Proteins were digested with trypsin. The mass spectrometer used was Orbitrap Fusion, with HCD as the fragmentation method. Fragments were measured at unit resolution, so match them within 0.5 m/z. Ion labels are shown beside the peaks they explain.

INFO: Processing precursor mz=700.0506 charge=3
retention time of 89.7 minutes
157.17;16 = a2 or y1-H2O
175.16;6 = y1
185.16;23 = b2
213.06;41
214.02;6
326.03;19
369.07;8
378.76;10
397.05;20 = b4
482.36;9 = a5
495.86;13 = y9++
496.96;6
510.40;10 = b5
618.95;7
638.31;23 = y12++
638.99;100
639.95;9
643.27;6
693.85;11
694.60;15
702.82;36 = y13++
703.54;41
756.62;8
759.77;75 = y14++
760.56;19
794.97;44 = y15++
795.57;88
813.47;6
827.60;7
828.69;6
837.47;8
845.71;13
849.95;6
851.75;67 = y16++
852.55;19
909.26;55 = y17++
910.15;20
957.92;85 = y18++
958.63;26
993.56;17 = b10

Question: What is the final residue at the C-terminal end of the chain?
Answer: The residue is arginine (R).

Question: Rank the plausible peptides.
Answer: IAPDIALEGLDAMTATALRR (99%)

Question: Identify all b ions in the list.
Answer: b2, b4, b5 and b10.

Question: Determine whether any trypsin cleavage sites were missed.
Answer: The chain stayed uncut after R19, which makes 1.

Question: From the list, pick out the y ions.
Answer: y1, y9, y12, y13, y14, y15, y16, y17 and y18.